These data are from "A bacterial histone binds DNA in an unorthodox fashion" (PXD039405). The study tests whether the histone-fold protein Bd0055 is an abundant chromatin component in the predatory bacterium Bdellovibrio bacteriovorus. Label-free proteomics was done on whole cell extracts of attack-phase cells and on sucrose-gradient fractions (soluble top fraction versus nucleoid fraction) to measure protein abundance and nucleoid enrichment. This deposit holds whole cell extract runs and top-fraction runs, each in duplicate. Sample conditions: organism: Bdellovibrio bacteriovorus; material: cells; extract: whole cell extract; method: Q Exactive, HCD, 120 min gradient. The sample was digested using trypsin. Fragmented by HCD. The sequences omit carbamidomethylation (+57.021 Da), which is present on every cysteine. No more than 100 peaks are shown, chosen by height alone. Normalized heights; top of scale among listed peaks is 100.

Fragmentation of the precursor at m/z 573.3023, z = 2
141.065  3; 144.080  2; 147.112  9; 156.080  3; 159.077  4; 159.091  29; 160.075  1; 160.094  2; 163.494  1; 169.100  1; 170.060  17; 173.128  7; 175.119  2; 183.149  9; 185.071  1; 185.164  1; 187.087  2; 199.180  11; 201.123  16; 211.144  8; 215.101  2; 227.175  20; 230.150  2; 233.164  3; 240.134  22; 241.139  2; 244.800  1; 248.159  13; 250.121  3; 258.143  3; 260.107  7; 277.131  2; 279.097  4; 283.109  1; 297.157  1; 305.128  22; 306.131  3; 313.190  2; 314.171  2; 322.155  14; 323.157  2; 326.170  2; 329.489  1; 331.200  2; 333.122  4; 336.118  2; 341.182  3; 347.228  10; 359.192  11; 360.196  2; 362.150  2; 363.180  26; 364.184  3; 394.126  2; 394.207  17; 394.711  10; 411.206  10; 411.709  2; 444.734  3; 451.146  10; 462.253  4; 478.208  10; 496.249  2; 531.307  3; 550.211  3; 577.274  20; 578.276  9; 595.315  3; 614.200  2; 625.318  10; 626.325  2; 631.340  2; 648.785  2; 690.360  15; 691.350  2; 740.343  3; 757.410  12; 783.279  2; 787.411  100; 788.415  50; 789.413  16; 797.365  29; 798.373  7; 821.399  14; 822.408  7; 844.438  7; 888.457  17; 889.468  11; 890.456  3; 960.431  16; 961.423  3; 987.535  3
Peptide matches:
- GTVTPIVDMGR, 99%
Modified residues: none; Chemical formula: C48H84N14O16S; Theoretical neutral mass: 1144.5910 Da; Precursor mass error: -0.9 ppm; Share of listed intensity explained: 51%; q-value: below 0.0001; Source protein: CheW2 protein (cheW2, Q6MJF0); Location: 55-65; Order not shown by the fragments: G1-T2, M9-G10
Labelled peaks:
* 787.411 = y7
* 788.415 = y7+i
* 363.180 = y3
* 240.134 = b3-H2O
* 577.274 = y5
* 394.207 = y7²⁺
* 888.457 = y8
* 789.413 = y7+2i
* 201.123 = int. TV
* 690.360 = y6
* 359.192 = b4
* 394.711 = y7²⁺+i
* 478.208 = y4
* 183.149 = int. PI-CO
* 578.276 = y5+i
* 211.144 = int. PI
* 173.128 = int. TV-CO
* 159.077 = b2
* 141.065 = b2-H2O
* 341.182 = b4-H2O
* 987.535 = y9
* 364.184 = y3+i
* 444.734 = y8²⁺
* 258.143 = b3
* 175.119 = y1
* 241.139 = b3-H2O+i
* 230.150 = a3
* 360.196 = b4+i
* 331.200 = a4
* 215.101 = int. VD
Likely co-fragmented peptide: WYGDYDVTK, charge 2, m/z 573.76; its peaks: y1 147.112, y2 248.159, y3 347.228, y4 462.253, y5 625.318, y6 740.343, y7 797.365, y8 960.431